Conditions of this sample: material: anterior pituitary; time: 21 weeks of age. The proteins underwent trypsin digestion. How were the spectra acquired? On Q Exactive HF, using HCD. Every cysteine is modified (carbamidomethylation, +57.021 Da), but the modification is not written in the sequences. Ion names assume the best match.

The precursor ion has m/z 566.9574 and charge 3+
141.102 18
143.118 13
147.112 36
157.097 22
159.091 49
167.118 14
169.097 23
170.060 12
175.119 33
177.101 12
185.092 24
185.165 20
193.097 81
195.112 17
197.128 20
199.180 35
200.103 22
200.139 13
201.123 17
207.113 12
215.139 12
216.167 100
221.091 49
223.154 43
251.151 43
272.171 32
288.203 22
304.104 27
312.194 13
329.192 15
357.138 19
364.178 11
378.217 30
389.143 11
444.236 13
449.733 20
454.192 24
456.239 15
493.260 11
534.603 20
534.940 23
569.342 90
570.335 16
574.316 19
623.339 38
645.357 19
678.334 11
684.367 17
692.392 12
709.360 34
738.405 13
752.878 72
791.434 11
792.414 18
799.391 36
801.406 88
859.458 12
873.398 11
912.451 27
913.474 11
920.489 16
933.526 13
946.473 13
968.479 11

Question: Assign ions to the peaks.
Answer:
m/z 175.12: y1 +R
m/z 272.17: y2 +P
m/z 329.19: y3 +G
m/z 378.22: y8²⁺
m/z 493.26: y10²⁺ +TE
m/z 623.34: y12²⁺ +FL
m/z 709.36: y14²⁺ +GD
m/z 752.88: y15²⁺ +S
m/z 801.41: y16²⁺ +P
m/z 534.60: y16³⁺
m/z 195.11: b2 +PP
m/z 454.19: b5 +SGD
m/z 738.41: y8-NH3
m/z 177.10: b2-H2O
m/z 167.12: a2
m/z 357.14: int. PSGD
m/z 534.94: y16³⁺ M+1

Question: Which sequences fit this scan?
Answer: PPSGDFLTEGGGVRGPR
Probability: 0.99